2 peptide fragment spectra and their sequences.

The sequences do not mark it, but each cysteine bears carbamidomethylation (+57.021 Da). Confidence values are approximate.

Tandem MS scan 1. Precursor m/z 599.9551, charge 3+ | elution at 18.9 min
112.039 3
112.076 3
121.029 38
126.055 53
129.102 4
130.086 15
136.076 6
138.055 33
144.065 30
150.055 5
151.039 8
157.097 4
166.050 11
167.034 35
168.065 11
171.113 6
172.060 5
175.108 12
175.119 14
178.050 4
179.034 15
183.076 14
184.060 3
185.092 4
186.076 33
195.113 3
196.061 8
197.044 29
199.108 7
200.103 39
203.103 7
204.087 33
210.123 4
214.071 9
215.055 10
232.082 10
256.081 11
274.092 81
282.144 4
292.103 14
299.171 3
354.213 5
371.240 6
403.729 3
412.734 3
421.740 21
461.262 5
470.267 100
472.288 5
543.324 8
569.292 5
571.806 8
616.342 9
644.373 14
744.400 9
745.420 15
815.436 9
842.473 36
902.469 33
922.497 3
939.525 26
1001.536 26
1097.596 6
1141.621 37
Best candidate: TTPPTTATPVR, carrying O-linked sugar of composition HexNAc1Hex1NeuAc1 (+656.228 Da) at an undetermined site (probable, 90%)
Measured neutral mass: 1796.843 Da
Marked peaks:
112.039 3 ?
112.076 3 ?
121.029 38 ?
126.055 53 ?
129.102 4 ?
130.086 15 ?
136.076 6 ?
138.055 33 HexNAc fragment
144.065 30 HexNAc fragment
150.055 5 ?
151.039 8 ?
157.097 4 ?
166.050 11 ?
167.034 35 ?
168.065 11 HexNAc-2H2O
171.113 6 int(TP-CO)
172.060 5 ?
175.108 12 a_2
175.119 14 y_1
178.050 4 ?
179.034 15 ?
183.076 14 ?
184.060 3 ?
185.092 4 b_2-H2O
186.076 33 HexNAc-H2O
195.113 3 int(PP)
196.061 8 ?
197.044 29 ?
199.108 7 int(TP)
200.103 39 ?
203.103 7 b_2
204.087 33 HexNAc
210.123 4 ?
214.071 9 ?
215.055 10 ?
232.082 10 ?
256.081 11 ?
274.092 81 NeuAc-H2O
282.144 4 b_3-H2O
292.103 14 NeuAc
299.171 3 ?
354.213 5 y_3-NH3
371.240 6 y_3
403.729 3 ?
412.734 3 y_8-H2O++
421.740 21 y_8++
461.262 5 y_9-H2O++
470.267 100 y_9++
472.288 5 y_4
543.324 8 y_5
569.292 5 int(PPTTAT)
571.806 8 ?
616.342 9 ?
644.373 14 y_6
744.400 9 ?
745.420 15 y_7
815.436 9 ?
842.473 36 y_8
902.469 33 ?
922.497 3 y_9-NH3
939.525 26 y_9
1001.536 26 ?
1097.596 6 ?
1141.621 37 Y0

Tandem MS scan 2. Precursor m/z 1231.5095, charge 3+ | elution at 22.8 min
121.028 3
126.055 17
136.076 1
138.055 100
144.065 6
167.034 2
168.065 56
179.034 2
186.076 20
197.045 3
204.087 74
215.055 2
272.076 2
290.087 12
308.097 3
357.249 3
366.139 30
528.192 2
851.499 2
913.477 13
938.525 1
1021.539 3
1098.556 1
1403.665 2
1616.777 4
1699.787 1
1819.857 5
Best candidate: N[Glycan:HexNAc4Hex4NeuGc2]VSSMCSPNSPVPIK at M+1 (probable, 90%)
Modified residues: an N-glycan of composition HexNAc4Hex4NeuGc2 on N1 | Elemental formula: C145H239N25O81S2 | Measured neutral mass: 3691.507 Da (M+1 peak) | Order not fixed by the main ion series: N1-V2, S3-M5, P8-V12, P13-K15
Marked peaks:
121.028 3 ?
126.055 17 ?
136.076 1 ?
138.055 100 HexNAc fragment
144.065 6 HexNAc fragment
167.034 2 ?
168.065 56 HexNAc-2H2O
179.034 2 ?
186.076 20 HexNAc-H2O
197.045 3 ?
204.087 74 HexNAc
215.055 2 ?
272.076 2 ?
290.087 12 NeuGc-H2O
308.097 3 NeuGc
357.249 3 y_3
366.139 30 HexHexNAc
528.192 2 Hex2HexNAc
851.499 2 y_8
913.477 13 ?
938.525 1 y_9
1021.539 3 ?
1098.556 1 y_10
1403.665 2 y_13
1616.777 4 Y0
1699.787 1 ?
1819.857 5 Y1

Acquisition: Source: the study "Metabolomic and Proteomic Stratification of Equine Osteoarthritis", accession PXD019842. Derived from Equus caballus. enzyme=trypsin. Note that the instrument was Q Exactive.